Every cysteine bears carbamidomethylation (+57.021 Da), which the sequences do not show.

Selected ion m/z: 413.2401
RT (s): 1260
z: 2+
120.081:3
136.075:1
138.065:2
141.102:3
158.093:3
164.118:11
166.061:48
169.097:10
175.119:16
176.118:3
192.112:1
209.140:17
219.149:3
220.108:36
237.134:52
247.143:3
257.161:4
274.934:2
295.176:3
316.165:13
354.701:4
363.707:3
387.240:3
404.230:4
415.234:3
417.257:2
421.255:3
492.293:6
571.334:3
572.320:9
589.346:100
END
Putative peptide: VHPAFVR [0.99]
Elemental formula: C39H60N12O8 | Mass error: -0.1 ppm | Bonds covered: 5 of 6 | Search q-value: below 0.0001
Fragment ions: 589.346 (y5), 237.134 (b2), 209.140 (a2), 175.119 (y1), 316.165 (PAF internal), 169.097 (PA internal), 572.320 (y5-NH3), 492.293 (y4), 404.230 (prec-H2O++), 257.161 (y2-NH3), 295.176 (y5++), 415.234 (PAFV internal), 219.149 (FV-CO internal), 141.102 (PA-CO internal), 158.093 (y1-NH3), 421.255 (y3), 247.143 (FV internal), 120.081 (Imm-F), 363.707 (y6++)

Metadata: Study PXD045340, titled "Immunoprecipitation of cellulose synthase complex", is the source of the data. The sample originates from Arabidopsis thaliana. The sample: material: seedlings; genotype: expressing LTi6b-GFP; treatment: control bait LTi6b-GFP; time: 10 days old; extract: GFP-Trap immunoprecipitation, on-bead trypsin digest. Proteins were proteolysed with trypsin. Instrument: Q Exactive, HCD.